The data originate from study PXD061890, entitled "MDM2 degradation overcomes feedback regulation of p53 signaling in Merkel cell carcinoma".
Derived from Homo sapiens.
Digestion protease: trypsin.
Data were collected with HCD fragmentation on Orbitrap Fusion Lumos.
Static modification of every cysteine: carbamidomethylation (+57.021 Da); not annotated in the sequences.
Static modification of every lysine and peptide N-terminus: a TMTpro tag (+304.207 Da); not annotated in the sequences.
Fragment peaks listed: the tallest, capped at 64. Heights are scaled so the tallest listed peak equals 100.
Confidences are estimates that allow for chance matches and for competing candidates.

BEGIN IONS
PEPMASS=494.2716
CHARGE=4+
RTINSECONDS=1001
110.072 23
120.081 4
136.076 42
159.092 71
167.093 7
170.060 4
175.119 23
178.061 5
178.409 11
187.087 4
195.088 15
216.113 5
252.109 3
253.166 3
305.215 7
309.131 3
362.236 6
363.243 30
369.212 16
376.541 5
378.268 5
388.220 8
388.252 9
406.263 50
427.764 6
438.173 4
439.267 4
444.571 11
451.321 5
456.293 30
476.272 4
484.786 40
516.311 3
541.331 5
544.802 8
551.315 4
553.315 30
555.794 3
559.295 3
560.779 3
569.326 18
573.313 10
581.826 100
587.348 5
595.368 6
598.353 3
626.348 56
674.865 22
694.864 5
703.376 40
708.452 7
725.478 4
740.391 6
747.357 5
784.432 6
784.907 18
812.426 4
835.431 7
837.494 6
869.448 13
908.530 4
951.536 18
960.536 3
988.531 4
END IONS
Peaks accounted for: 175.119 = y1 +R; 456.293 = y4 +PIA; 725.478 = y6 +LR; 363.243 = y6++; 427.764 = y7++ +E; 484.786 = y8++ +N; 553.315 = y9++ +H; 369.212 = y9+++; 581.826 = y10++ +G; 388.220 = y10+++; 674.865 = y11++ +W; 703.376 = y12++ +G; 784.907 = y13++ +Y; 406.263 = b1 +T; 569.326 = b2 +Y; 626.348 = b3 +G; 812.426 = b4 +W; 869.448 = b5 +G; 560.779 = b7++ +HN; 439.267 = y4-NH3; 595.368 = y5-NH3; 708.452 = y6-NH3; 837.494 = y7-NH3; 951.536 = y8-NH3; 476.272 = y8-NH3++; 544.802 = y9-NH3++; 573.313 = y10-NH3++; 694.864 = y12-NH3++; 551.315 = b2-H2O; 378.268 = a1; 541.331 = a2; 598.353 = a3; 784.432 = a4; 167.093 = internal-GH-CO; 195.088 = internal-GH; 252.109 = internal-HN; 309.131 = internal-GHN; 438.173 = internal-GHNE; 110.072 = imm(H); 136.076 = imm(Y); 159.092 = imm(W); 305.215 = tag ion
Possible sequences:
1. TYGWGHNELRPIAR, 0.99
PTMs: only the fixed ones
Explained intensity: 87%
Cleavages seen: 10 of 13
Protein match: Mannosyl-oligosaccharide 1,2-alpha-mannosidase IB (MAN1A2, O60476)
Protein positions: 197-210
Protein's organism: Homo sapiens
Neutral mass: 1973.057 Da
Order not shown by the fragments: L9-R10, P11-A13